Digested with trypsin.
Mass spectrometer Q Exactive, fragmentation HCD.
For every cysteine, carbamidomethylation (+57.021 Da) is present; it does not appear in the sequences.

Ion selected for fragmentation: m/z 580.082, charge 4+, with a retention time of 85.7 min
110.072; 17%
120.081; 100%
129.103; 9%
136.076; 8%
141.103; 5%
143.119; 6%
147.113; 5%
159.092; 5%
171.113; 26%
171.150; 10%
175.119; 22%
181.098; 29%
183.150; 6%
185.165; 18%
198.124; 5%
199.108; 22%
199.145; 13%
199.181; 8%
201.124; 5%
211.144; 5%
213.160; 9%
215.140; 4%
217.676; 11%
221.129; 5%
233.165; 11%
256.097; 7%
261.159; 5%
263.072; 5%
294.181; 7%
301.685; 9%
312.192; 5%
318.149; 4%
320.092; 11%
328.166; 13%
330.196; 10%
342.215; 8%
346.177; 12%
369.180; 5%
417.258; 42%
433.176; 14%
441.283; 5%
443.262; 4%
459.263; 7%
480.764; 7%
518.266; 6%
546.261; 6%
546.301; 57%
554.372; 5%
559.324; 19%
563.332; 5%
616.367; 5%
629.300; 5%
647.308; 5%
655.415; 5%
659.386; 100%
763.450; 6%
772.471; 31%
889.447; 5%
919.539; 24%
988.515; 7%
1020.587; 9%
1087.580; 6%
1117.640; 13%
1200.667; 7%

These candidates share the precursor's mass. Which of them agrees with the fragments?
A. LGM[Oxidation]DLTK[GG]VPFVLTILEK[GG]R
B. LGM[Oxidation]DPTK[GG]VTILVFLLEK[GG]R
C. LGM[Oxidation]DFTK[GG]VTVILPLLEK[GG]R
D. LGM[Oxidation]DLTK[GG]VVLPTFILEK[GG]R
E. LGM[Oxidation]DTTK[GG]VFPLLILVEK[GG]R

D, sequence LGM[Oxidation]DLTK[GG]VVLPTFILEK[GG]R. A count of matched b and y ions gives 13 for A, 10 for B, 9 for C, 19 for D and 6 for E.

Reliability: high, 90%
Peak annotations: 175.12 [y1]; 417.26 [y2]; 546.30 [y3]; 659.39 [y4]; 330.20 [y4²⁺]; 772.47 [y5]; 919.54 [y6]; 1020.59 [y7]; 1117.64 [y8]; 559.32 [y8²⁺]; 171.11 [b2]; 318.15 [b3]; 433.18 [b4]; 546.26 [b5]; 647.31 [b6]; 889.45 [b7]; 988.52 [b8]; 1087.58 [b9]; 1200.67 [b10]; 369.18 [b4-CH4SO]; 629.30 [b6-H2O]; 143.12 [a2]; 518.27 [a5]; 171.15 [int(VV-CO)]; 181.10 [int(PT-H2O)]; 183.15 [int(LP-CO)]; 185.17 [int(VL-CO)]; 199.11 [int(PT)]; 199.15 [int(VV)]; 211.14 [int(LP)]; 213.16 [int(VL)]; 215.14 [int(LT)]; 233.17 [int(FI-CO)]; 261.16 [int(FI)]; 263.07 [int(M[Oxidation]D)]; 294.18 [int(LPT-H2O)]; 312.19 [int(LPT)]; 320.09 [int(GM[Oxidation]D)]; 328.17 [int(PTF-H2O)]; 342.22 [int(K[GG]V)]; 346.18 [int(PTF)]; 441.28 [int(K[GG]VV)]; 443.26 [int(TK[GG]V)]; 459.26 [int(LPTF)]; 554.37 [int(K[GG]VVL)]; 120.08 [F immonium]